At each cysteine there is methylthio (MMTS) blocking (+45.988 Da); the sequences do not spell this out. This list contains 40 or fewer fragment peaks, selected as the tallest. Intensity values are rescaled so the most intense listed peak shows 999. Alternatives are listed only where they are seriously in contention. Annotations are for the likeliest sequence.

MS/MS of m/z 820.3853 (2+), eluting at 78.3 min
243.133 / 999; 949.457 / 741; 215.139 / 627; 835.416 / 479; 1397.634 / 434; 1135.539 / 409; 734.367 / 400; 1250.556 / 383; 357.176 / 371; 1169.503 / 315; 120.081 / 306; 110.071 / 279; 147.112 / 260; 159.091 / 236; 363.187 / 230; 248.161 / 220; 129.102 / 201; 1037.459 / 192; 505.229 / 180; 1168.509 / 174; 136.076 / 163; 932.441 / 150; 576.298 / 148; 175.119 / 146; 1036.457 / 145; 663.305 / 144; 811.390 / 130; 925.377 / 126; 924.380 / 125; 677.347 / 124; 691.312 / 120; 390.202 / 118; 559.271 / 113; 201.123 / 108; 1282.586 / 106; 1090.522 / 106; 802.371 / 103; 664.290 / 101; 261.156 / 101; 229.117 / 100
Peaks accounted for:
ion	m/z
y1	147.112
y2	248.161
y3	363.187
y5	576.298
y6	677.347
y7	734.367
y8	835.416
y9	949.457
y10	1135.539
y11	1250.556
y12	1397.634
b2	243.133
b3	390.202
b4	505.229
b5	691.312
y1-H2O	129.102
y5-NH3	559.271
a2	215.139
imm F	120.081
imm W	159.091
Sequences that fit: {"IEFDWNTGTNVDTK": "99%"}
Modified residues: none
Calculated mass: 1638.7526 Da
Mass error: +2.1 ppm
Share of listed intensity explained: 68%
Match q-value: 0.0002
Observed mass: 1638.756 Da

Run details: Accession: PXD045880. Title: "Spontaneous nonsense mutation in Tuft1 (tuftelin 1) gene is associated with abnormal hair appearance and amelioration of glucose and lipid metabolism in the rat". The sample was prepared from Rattus norvegicus. Sample details: strain: BXH6 recombinant inbred; material: liver; genotype: Tuft1 nonsense mutant. Peptides were produced with trypsin as the protease. Which instrument and fragmentation? Orbitrap Exploris 480 and HCD.